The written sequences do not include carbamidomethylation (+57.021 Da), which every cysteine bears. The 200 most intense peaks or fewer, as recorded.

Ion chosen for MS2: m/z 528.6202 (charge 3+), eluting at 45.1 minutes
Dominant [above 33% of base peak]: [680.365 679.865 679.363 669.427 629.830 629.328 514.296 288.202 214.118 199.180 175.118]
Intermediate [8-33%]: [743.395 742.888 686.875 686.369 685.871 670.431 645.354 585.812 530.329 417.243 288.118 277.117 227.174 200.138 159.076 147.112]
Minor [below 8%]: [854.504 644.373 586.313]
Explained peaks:
- y1 +R, 175.12
- y2 +L, 288.20
- y3 +E, 417.24
- y4 +P, 514.30
- y5 +D, 629.33
- y10++, 585.81
- y12++ +IS, 685.87
- y13++ +N, 742.89
- b2 +VN, 214.12
- y10++ iso1, 586.31
- y12++ iso1, 686.37
- y12++ iso2, 686.88
- y13++ iso1, 743.40
Peptide call: VNISGNLTRDPELR - 99%
PTMs: none; Calculated mass: 1582.8427 Da; Mass error: -2.5 ppm; Bonds covered: 8 of 13; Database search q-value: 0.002

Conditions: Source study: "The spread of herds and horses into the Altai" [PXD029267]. Conditions of this sample: organism: Homo sapiens; material: dental calculus (ancient). Protease for the digest: trypsin. Instrument: Q Exactive HF.